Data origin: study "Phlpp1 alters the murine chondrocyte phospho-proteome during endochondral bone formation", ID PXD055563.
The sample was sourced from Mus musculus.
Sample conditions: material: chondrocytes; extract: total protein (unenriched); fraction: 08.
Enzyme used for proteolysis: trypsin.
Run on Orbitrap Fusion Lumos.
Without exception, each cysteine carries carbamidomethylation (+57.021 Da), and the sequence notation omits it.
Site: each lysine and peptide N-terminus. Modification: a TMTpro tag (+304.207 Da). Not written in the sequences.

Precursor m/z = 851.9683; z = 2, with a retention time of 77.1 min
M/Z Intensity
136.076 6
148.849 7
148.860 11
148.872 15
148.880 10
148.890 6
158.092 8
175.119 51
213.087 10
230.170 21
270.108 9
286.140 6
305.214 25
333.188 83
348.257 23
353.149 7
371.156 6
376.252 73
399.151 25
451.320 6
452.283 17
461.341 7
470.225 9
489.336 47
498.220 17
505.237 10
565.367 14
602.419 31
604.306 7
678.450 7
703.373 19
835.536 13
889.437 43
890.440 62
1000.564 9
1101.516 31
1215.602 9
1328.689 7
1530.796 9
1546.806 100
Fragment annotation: 333.19 y3 | 376.25 b1 | 175.12 y1 | 489.34 b2 | 889.44 y9 | 1101.52 y11 | 602.42 b3 | 305.21 intact tag | 399.15 PDGE internal | 348.26 a1 | 703.37 y7 | 498.22 PDGEV internal | 505.24 y5 | 213.09 PD internal | 270.11 PDG internal | 1000.56 b7 | 158.09 y1-NH3 | 604.31 y6 | 461.34 a2 | 286.14 GEV internal
Peptide: AILPDGEVVGDSAR, confident, 99%
Modifications: only the fixed ones | Chemical formula: C67[13C]7H124N18[15N]2O25 | Theoretical neutral mass: 1701.9222 Da | Precursor mass error: -0.1 ppm | Bonds covered: 9 of 13 | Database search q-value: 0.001 | Protein match: Alpha-2-macroglobulin (A2M, Q7SIH1) | Location: 544-557 | Peptide ends: one end was not made by the enzyme